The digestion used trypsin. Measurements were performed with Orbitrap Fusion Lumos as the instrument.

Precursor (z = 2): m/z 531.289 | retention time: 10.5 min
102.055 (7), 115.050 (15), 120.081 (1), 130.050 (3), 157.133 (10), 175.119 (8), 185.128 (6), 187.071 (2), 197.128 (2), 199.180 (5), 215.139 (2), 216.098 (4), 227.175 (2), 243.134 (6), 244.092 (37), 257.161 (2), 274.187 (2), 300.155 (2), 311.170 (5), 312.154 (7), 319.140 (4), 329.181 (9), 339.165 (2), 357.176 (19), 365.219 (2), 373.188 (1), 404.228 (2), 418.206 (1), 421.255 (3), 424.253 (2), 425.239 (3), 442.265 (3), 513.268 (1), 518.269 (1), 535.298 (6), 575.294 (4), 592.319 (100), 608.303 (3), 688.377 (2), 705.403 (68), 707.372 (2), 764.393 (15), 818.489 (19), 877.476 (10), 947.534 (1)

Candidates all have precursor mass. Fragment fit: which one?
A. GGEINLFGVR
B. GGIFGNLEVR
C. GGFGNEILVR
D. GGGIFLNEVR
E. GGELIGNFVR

Candidate E: GGELIGNFVR. How many b and y ions does each candidate match? 8 for A, 4 for B, 5 for C, 4 for D and 11 for E.

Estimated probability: 99%
Fragment matches:
- E immonium, 102.055
- b2+, 115.050
- F immonium, 120.081
- y1+, 175.119
- internal-GE, 187.071
- internal-LI-CO, 199.180
- internal-EL-CO, 215.139
- a3+, 216.098
- internal-LI, 227.175
- internal-EL, 243.134
- b3+, 244.092
- y2-NH3+, 257.161
- y2+, 274.187
- internal-GEL, 300.155
- internal-GNF, 319.140
- a4+, 329.181
- b4-H2O+, 339.165
- b4+, 357.176
- y3-NH3+, 404.228
- internal-GNFV, 418.206
- y3+, 421.255
- y4-NH3+, 518.269
- y4+, 535.298
- y5-NH3+, 575.294
- y5+, 592.319
- y6-NH3+, 688.377
- y6+, 705.403
- y7+, 818.489
- y8+, 947.534